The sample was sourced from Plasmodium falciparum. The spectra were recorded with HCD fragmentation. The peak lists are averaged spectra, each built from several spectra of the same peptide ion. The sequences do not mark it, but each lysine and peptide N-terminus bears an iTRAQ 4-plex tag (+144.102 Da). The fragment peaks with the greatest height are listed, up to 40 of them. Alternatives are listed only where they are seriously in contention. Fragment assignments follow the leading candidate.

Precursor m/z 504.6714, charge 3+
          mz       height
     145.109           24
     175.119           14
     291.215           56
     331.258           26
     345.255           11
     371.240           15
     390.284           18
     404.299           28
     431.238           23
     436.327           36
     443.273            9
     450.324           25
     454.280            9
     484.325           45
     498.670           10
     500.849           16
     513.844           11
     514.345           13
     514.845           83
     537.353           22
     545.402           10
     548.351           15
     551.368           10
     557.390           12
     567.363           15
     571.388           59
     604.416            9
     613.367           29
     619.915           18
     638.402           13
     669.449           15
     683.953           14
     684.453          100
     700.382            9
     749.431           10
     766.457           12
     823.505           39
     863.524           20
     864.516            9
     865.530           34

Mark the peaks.
intact tag at 145.109, y(1) at 175.119, b(2)^2 at 345.255, y(3) at 371.240, b(4)^2 at 450.324, y(4) at 484.325, p-H2O^3 at 498.670, b(5)^2 at 514.845, y(8)^2 at 548.351, b(6)^2 at 571.388, y(5) at 613.367, b(7)^2 at 619.915, b(8)^2 at 669.449, y(7) at 823.505

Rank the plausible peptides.
KKPIELPVR
Certainty: near certain, 99%
Next best: n/a